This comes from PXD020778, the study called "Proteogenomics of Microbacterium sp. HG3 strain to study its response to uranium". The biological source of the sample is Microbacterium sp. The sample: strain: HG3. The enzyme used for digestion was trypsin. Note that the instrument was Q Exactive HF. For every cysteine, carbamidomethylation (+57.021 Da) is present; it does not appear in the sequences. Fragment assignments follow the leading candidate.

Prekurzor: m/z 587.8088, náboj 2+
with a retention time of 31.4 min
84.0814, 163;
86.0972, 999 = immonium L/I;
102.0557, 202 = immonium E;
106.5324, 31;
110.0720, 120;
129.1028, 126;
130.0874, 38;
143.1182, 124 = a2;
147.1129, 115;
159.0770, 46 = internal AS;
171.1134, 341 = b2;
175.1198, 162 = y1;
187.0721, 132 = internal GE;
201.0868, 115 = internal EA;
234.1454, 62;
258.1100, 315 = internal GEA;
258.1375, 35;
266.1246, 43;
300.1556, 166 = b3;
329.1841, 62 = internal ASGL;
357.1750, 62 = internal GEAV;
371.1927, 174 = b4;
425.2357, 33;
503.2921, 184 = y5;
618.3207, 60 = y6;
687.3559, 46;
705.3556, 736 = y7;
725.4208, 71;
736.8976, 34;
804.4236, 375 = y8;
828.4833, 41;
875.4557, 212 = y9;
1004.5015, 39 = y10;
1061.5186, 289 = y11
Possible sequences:
1. IGEAVSDASGLR [high, 99%]
Modifications: none
Chemical formula: C48H83N15O19
Calculated mass: 1173.5990 Da
Share of listed intensity explained: 83%
Backbone bonds with an ion: 8 of 11
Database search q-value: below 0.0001
Observed mass: 1173.603 Da
Residues whose order the peaks leave open: A8-L11